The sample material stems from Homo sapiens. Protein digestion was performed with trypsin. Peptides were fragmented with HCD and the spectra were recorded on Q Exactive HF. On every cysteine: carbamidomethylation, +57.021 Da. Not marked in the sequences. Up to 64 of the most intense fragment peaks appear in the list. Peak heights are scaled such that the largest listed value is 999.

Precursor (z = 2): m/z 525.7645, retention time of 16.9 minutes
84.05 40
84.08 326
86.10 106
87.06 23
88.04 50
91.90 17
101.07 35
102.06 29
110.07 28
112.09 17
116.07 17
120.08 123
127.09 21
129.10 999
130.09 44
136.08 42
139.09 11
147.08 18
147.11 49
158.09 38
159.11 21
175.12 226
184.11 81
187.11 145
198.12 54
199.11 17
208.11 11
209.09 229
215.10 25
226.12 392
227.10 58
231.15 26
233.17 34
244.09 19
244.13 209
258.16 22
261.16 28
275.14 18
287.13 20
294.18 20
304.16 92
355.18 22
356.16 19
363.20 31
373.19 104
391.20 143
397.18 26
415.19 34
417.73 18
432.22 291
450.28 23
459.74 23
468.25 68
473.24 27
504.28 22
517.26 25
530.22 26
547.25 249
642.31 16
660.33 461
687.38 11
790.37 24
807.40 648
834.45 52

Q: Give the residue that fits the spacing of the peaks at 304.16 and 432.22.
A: The interval measures 128.06 and matches glutamine (Q), residue mass 128.06.

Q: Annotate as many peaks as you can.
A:
* 175.12 = y1
* 304.16 = y2
* 432.22 = y3
* 547.25 = y4
* 660.33 = y5
* 807.40 = y6
* 468.25 = y7^2+
* 244.13 = b2
* 391.20 = b3
* 504.28 = b4
* 158.09 = y1-17
* 287.13 = y2-17
* 415.19 = y3-17
* 530.22 = y4-17
* 642.31 = y5-18
* 790.37 = y6-17
* 459.74 = y7-17^2+
* 226.12 = b2-18
* 227.10 = b2-17
* 373.19 = b3-18
* 88.04 = a1
* 363.20 = a3
* 233.17 = internal FL-28
* 244.09 = internal DQ
* 261.16 = internal FL
* 84.05 = imm. E-18
* 84.08 = imm. K-17
* 86.10 = imm. L/I
* 101.07 = imm. Q
* 102.06 = imm. E
* 112.09 = imm. R-17
* 120.08 = imm. F

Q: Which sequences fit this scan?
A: DKFLDQER, probability 99%